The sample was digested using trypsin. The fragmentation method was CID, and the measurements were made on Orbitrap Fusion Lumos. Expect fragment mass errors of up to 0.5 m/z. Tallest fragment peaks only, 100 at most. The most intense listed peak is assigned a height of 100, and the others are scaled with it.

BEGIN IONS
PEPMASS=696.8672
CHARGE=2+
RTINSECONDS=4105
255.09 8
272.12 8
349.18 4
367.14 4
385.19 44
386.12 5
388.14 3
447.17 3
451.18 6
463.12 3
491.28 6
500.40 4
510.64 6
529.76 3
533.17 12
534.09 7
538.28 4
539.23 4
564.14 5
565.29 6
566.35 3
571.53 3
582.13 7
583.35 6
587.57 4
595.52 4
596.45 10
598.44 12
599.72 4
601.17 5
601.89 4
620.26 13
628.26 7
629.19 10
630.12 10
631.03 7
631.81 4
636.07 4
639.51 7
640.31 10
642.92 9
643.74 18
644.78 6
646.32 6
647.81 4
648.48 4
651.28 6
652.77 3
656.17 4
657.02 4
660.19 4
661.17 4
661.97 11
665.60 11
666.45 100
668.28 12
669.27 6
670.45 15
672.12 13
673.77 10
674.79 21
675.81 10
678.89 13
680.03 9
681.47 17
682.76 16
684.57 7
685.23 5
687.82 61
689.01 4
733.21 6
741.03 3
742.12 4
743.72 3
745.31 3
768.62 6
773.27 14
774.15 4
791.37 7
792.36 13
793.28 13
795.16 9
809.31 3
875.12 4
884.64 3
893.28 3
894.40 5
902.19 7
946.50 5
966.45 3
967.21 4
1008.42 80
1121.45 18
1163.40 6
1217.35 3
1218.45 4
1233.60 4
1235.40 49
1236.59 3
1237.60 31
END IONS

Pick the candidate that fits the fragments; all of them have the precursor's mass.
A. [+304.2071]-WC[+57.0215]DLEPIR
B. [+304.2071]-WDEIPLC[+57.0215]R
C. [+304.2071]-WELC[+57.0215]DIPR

C

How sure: confident
Ions assigned: 255.09 y2-NH3+, 272.12 y2+, 367.14 y3-H2O+, 385.19 y3+, 386.12 y3+ isotope, 491.28 b1+, 620.26 b2+, 660.19 y5+, 687.82 precursor-H2O++, 773.27 y6+, 774.15 y6+ isotope, 1008.42 b5+, 1121.45 b6+, 1218.45 b7+